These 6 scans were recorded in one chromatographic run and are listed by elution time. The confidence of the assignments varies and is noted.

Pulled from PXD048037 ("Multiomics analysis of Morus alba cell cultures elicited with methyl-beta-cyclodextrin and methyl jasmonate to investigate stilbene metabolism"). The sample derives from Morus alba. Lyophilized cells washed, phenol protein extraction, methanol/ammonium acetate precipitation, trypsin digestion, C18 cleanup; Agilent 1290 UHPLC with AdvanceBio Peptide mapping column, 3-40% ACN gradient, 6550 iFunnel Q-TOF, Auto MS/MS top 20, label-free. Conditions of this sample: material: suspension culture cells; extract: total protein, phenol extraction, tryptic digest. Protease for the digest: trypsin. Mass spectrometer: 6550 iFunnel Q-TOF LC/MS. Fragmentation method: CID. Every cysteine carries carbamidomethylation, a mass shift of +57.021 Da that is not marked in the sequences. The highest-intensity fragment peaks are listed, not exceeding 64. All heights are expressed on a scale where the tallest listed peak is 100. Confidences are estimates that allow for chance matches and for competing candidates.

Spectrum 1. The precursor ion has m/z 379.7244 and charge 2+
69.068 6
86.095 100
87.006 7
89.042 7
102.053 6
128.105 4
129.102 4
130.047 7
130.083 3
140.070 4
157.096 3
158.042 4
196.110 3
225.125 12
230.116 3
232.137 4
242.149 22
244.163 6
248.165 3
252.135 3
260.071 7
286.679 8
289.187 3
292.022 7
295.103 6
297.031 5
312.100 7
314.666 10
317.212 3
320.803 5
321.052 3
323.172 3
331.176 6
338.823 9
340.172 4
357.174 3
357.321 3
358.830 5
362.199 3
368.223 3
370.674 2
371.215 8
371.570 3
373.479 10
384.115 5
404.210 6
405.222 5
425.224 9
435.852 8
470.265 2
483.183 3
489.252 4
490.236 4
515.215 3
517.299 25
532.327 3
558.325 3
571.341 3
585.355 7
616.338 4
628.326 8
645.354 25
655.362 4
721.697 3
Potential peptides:
#1 IQIDAAK	85%
#2 other	15%
Annotation: immonium L/I = 86.10, y1-H2O = 129.10, b2-NH3 = 225.13, b2 = 242.15, y3 = 289.19, y6-NH3++ = 314.67, int(QID) = 357.17, p-NH3++ = 371.22, y4 = 404.21, b4 = 470.27, y5 = 517.30, y6-NH3 = 628.33, y6 = 645.35

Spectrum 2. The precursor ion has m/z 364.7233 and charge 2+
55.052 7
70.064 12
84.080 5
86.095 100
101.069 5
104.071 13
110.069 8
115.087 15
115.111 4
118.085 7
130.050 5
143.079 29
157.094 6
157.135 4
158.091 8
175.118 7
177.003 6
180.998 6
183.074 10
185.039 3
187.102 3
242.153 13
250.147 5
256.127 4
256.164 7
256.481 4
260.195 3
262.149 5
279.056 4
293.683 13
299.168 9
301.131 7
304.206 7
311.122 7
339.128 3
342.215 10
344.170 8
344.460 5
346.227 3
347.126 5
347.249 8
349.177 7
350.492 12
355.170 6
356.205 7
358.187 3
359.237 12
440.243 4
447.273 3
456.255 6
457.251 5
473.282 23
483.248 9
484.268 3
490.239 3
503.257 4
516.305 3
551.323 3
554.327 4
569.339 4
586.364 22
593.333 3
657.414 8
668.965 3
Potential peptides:
#1 AAINAIR	95%
Annotation: immonium L/I = 86.10, a2 = 115.09, b2 = 143.08, y1-NH3 = 158.09, y1 = 175.12, b3 = 256.16, y5++ = 293.68, int(AIN) = 299.17, y3-NH3 = 342.22, p-NH3++ = 356.21, y3 = 359.24, y4-NH3 = 456.26, y4 = 473.28, b6 = 554.33, y5-NH3 = 569.34, y5 = 586.36

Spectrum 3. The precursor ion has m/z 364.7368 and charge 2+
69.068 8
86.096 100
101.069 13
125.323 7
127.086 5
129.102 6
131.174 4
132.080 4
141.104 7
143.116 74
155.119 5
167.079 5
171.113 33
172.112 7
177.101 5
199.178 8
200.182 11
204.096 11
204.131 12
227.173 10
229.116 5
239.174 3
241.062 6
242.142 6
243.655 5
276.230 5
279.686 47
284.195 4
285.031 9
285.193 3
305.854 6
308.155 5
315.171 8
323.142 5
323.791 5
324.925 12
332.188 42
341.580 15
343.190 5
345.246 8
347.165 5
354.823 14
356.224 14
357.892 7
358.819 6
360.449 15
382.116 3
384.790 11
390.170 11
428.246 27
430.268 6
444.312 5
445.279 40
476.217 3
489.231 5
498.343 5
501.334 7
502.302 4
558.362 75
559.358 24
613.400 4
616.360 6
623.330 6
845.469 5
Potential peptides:
#1 GLIIQGK	70%
#2 other	30%
Annotation: immonium L/I = 86.10, y1-H2O = 129.10, a2 = 143.12, b2 = 171.11, y2 = 204.13, y5++ = 279.69, b3 = 284.20, y3-NH3 = 315.17, y3 = 332.19, p-NH3++ = 356.22, y4-NH3 = 428.25, y4 = 445.28, y5 = 558.36

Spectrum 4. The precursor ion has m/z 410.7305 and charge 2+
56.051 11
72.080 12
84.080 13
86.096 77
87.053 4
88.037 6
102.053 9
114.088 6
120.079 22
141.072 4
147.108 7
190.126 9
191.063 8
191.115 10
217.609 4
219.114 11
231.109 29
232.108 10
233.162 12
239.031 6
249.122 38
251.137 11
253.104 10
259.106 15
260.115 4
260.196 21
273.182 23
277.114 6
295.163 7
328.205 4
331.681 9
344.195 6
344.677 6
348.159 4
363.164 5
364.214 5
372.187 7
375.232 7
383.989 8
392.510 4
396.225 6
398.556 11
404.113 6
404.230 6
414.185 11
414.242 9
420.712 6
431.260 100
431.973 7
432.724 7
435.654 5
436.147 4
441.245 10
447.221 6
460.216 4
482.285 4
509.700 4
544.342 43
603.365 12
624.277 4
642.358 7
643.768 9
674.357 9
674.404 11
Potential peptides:
#1 EFLGNLK	98%
Annotation: immonium K-NH3 = 84.08, immonium L/I = 86.10, a1 = 102.05, immonium F = 120.08, a2 = 249.12, b2-H2O = 259.11, y2 = 260.20, b2 = 277.11, b3-H2O = 372.19, y4 = 431.26, b4 = 447.22, y5 = 544.34

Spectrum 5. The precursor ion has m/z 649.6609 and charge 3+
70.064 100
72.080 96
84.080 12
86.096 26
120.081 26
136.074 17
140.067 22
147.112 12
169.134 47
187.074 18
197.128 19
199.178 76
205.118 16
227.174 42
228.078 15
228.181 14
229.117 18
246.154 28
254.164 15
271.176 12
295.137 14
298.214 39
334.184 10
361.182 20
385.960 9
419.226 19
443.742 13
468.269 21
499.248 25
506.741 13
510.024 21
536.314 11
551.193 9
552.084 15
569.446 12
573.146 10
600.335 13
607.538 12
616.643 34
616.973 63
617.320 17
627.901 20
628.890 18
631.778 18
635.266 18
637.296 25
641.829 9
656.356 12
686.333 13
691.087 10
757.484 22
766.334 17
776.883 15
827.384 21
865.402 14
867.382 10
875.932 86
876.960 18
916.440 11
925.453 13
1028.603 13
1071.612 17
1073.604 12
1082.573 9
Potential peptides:
#1 VPPRPPGYAFVEFEDAR	90%
Annotation: immonium P = 70.06, immonium V = 72.08, immonium F = 120.08, immonium Y = 136.07, a2 = 169.13, b2 = 197.13, y2 = 246.15, y3 = 361.18, y8++ = 506.74, y16+++ = 616.64, y16+++ isotope = 616.97, y5 = 637.30, y6 = 766.33, y7 = 865.40, y15++ = 875.93, b10 = 1082.57

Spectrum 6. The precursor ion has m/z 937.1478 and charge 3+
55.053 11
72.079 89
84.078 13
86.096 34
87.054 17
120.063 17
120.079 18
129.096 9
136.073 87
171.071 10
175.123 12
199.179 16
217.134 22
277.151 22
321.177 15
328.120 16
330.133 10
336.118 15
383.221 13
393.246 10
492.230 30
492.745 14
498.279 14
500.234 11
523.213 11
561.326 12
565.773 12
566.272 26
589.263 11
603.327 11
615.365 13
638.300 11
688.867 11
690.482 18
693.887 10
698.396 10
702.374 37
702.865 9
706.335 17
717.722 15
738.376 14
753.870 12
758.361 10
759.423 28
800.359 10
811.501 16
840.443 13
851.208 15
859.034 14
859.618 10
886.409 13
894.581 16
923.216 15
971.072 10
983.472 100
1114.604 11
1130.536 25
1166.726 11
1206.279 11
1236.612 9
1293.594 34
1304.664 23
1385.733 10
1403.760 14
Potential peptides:
#1 LLSSPVTLASYGDVLYFPSYDTVSSK	90%
Annotation: immonium V = 72.08, immonium L/I = 86.10, immonium F = 120.08, immonium Y = 136.07, a2 = 199.18, y3 = 321.18, int(YGD) = 336.12, y9++ = 492.23, y10++ = 565.77, y11-H2O++ = 638.30, b7 = 698.40, b8 = 811.50, y8 = 886.41, y9 = 983.47, b11-H2O = 1114.60, y10 = 1130.54, y11 = 1293.59, b13 = 1304.66, b14-H2O = 1385.73, b14 = 1403.76